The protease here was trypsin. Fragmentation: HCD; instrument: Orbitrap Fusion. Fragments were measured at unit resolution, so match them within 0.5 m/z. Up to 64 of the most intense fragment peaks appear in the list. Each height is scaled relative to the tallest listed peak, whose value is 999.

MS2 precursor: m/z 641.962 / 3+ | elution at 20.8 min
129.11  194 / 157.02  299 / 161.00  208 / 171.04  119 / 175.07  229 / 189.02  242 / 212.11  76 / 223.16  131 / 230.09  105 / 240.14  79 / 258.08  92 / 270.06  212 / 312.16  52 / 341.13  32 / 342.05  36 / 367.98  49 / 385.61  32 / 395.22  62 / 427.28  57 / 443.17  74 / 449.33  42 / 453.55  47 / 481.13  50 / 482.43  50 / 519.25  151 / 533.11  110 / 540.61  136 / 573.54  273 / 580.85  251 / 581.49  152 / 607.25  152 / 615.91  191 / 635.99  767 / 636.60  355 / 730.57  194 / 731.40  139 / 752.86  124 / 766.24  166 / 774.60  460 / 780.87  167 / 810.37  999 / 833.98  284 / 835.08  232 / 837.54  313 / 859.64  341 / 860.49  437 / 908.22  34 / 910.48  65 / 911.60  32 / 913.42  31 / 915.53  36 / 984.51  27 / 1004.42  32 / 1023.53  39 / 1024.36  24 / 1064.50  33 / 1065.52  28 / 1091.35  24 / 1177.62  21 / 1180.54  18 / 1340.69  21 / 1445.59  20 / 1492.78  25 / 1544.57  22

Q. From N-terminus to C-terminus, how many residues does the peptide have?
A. Number of residues: 15.

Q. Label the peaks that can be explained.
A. 175.07: y1 +R, 453.55: y3 +FM, 730.57: y5 +NY, 859.64: y6 +E, 129.11: b2++ +QQ, 427.28: b7++, 533.11: b9++ +IV, 240.14: b2-NH3, 342.05: b3-H2O, 1177.62: b10-NH3, 635.99: precursor-H2O+++

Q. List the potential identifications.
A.
1) QQCYSKDIVENYFMR (confidence 0.99)